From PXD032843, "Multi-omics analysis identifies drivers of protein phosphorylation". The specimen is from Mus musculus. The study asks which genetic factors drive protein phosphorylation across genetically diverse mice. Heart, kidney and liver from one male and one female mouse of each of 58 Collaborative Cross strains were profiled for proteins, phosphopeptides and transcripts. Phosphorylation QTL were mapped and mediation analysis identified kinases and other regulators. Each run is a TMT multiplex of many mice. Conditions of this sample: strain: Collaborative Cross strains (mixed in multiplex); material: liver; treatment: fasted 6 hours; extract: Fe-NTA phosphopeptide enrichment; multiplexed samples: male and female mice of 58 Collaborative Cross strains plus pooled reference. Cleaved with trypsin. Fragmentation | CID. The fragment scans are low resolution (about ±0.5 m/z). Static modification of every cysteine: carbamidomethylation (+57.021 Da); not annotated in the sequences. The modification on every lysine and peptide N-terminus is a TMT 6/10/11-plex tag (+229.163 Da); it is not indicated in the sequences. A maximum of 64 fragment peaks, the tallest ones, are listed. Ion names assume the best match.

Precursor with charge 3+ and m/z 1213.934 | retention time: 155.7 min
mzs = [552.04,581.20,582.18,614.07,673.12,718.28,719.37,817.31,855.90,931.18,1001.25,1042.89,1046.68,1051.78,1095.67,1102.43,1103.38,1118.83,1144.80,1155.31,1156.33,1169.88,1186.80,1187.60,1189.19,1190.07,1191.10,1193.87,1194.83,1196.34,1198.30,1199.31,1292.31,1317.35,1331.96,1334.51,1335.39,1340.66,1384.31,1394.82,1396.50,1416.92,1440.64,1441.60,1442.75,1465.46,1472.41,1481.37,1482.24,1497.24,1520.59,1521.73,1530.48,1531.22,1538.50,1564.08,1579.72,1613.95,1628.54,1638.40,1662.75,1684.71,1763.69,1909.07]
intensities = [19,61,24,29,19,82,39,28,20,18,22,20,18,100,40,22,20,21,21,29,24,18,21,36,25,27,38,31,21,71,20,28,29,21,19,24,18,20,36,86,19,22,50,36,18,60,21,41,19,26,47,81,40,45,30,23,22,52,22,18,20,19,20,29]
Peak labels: 581.20 y5 | 718.28 y6 | 817.31 y7 | 1102.43 y10 | 1520.59 y14 | 1144.80 y20(2+) | 1538.50 b11 | 1628.54 b27(2+) | 614.07 b4-H3PO4 | 1334.51 b10-H2O | 1440.64 b11-H3PO4 | 1481.37 b25-H3PO4(2+) | 1684.71 b29-H3PO4(2+) | 1042.89 y19-NH3(2+) or y19-H2O(2+) | 1530.48 y27(2+) or b25(2+) | 582.18 y5 M+1 | 719.37 y6 M+1 | 1441.60 b11-H3PO4 M+1
Rank 1: S[Phospho]PSMPSLNQTWPELNQSSEDTAIVHPVPIR (confidence 40%) or SPSMPS[Phospho]LNQTWPELNQSSEDTAIVHPVPIR (confidence 25%) or SPS[Phospho]MPSLNQTWPELNQSSEDTAIVHPVPIR (confidence 20%)
Same sequence; the site is what is uncertain.